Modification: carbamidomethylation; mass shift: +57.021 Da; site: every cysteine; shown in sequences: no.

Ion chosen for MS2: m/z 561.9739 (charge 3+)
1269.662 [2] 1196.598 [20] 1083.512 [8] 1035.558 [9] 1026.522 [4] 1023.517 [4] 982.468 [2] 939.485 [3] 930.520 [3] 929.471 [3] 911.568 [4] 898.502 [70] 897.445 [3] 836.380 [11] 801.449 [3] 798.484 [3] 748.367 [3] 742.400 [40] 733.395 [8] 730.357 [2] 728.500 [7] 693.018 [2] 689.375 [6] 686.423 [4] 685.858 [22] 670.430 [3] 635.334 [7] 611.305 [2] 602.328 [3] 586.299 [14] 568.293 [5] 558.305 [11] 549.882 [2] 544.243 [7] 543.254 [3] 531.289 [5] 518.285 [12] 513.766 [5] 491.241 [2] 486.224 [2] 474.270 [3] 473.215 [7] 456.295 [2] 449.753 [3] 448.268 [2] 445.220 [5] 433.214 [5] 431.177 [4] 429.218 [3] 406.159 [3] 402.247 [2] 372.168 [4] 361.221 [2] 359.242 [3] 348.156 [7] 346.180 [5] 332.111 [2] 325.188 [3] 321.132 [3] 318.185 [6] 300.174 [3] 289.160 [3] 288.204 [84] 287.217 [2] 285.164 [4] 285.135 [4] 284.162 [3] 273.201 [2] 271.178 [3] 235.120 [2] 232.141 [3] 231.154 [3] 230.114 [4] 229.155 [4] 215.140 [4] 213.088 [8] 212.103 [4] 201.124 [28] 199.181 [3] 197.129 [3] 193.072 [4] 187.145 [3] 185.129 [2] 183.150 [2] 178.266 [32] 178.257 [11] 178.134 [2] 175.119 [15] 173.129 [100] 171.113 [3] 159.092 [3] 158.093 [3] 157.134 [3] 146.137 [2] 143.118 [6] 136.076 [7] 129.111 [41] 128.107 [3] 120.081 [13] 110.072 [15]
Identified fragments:
mz,ion
110.072,Imm-H
120.081,Imm-F
157.134,LA-CO internal
158.093,y1-NH3
173.129,a2
175.119,y1
185.129,LA internal
187.145,LT-CO internal
197.129,LT-H2O internal
201.124,b2
213.088,PD internal
215.140,LT internal
235.120,HP internal
271.178,y2-NH3
285.135,FH internal
288.204,y2
372.168,SFH internal
449.753,y8++
473.215,TSFH internal
474.270,y4
518.285,y9++
611.305,PDVLAD internal
635.334,y11++
685.858,y12++
686.423,y6
733.395,y13-H2O++
742.400,y13++
801.449,y7
898.502,y8
1035.558,y9
1269.662,y11
Best candidate: SILTSFHPDVLADIR, confident
Chemical formula: C76H122N20O23 | Calculated monoisotopic mass: 1682.8992 Da | Precursor mass error: +0.4 ppm | Explained intensity: 57% | Bonds covered: 10 of 14 | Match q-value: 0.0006 | Taxon: Rhizobium etli | Observed mass: 1682.900 Da | Residues the ladder does not order: S1-I2, S5-F6, V10-L11, A12-D13

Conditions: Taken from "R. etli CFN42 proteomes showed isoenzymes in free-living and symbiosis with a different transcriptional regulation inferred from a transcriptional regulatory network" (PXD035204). The sample was taken from Rhizobium etli CFN 42. Sample conditions: strain: CFN42; material: free-living cells; setting: free-living culture; time: 6 h growth; medium: minimal medium with ammonium chloride and succinate. The peptides result from digestion with trypsin. The mass spectrometer used was LTQ, with HCD as the fragmentation method.